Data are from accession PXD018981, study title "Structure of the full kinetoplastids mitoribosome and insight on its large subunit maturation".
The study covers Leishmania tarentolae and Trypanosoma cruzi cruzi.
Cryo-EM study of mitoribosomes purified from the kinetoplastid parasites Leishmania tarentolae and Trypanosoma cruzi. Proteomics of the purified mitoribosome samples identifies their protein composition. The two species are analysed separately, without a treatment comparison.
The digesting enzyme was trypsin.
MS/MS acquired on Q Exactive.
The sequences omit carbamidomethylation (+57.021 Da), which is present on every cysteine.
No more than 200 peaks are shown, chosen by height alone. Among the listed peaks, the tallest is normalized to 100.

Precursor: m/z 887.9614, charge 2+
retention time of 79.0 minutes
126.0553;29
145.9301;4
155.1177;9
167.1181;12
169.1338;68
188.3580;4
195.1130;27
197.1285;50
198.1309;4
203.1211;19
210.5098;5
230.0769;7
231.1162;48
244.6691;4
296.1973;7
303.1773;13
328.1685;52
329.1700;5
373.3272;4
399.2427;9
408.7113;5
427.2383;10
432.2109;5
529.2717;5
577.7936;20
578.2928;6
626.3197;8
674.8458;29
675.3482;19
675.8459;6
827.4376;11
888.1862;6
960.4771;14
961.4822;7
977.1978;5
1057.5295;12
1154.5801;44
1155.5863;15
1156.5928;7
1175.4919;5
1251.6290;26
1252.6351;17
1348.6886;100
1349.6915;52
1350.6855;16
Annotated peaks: y2 +QR 303.1773; y8^2+ 432.2109; y9 +P 960.4771; y10 +P 1057.5295; y10^2+ 529.2717; y11 +P 1154.5801; y11^2+ 577.7936; y12 +P 1251.6290; y12^2+ 626.3197; y13 +P 1348.6886; y13^2+ 674.8458; b2 +VM 231.1162; b3 +P 328.1685; b4 +V 427.2383; a2 203.1211; a4 399.2427; internal PP-CO 167.1181; internal PV-CO 169.1338; internal PP 195.1130; internal PV 197.1285; internal PV M+1 198.1309; b3 M+1 329.1700; y11^2+ M+1 578.2928; y13^2+ M+1 675.3482; y13^2+ M+2 675.8459; y9 M+1 961.4822; y11 M+1 1155.5863; y11 M+2 1156.5928; y12 M+1 1252.6351; y13 M+1 1349.6915; y13 M+2 1350.6855
Likeliest peptide: VMPVPPPPPATTASEQR
Chance of being right: 99%
PTMs: none; Calculated monoisotopic mass: 1773.9084 Da; Mass error: -0.1 ppm; Share of listed intensity explained: 87%; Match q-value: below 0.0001; Taxon: Leishmania tarentolae; Precursor neutral mass: 1773.908 Da; Stretches of unproven order: V1-M2, A10-E15, Q16-R17